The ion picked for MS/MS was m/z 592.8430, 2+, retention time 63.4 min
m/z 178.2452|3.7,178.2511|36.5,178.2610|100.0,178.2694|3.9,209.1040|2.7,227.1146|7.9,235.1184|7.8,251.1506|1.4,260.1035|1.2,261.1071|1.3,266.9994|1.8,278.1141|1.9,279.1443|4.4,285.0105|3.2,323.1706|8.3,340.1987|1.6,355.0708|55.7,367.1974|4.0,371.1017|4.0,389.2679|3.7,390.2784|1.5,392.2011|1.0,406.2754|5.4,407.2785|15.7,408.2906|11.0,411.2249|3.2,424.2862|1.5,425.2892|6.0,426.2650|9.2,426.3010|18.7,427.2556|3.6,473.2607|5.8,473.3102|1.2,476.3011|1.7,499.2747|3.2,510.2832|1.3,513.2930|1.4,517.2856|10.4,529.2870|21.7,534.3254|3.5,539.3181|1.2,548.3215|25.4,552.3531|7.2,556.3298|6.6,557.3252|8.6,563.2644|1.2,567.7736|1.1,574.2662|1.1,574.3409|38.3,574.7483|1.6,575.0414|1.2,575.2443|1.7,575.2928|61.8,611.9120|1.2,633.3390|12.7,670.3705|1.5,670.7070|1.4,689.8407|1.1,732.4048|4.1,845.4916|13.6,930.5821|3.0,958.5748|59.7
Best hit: RLFTDVLLHA [confident, 99%]
PTMs: none
Formula: C55H89N15O14
Calculated monoisotopic mass: 1183.6713 Da
Precursor mass error: +0.1 ppm
Share of listed intensity explained: 22%
Cleavages seen: 5 of 9
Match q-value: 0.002
Protein's organism: Homo sapiens
Observed mass: 1183.671 Da
Order not shown by the fragments: R1-D5
Assigned peaks:
209.10 → y2-H2O
227.11 → y2
340.20 → y3
389.27 → a3
539.32 → b9-H2O++
548.32 → b9++
552.35 → y5
633.34 → b5
732.40 → b6
845.49 → b7
930.58 → a8
958.57 → b8

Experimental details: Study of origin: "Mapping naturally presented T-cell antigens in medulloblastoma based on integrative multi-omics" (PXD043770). Derived from Homo sapiens. Recorded for this sample: material: brain tumor tissue; clinical group: medulloblastoma; extract: HLA class I immunoprecipitation (W6/32). These are peptides measured without any protease digest. Spectra were acquired by CID fragmentation; the instrument was Orbitrap Fusion Lumos.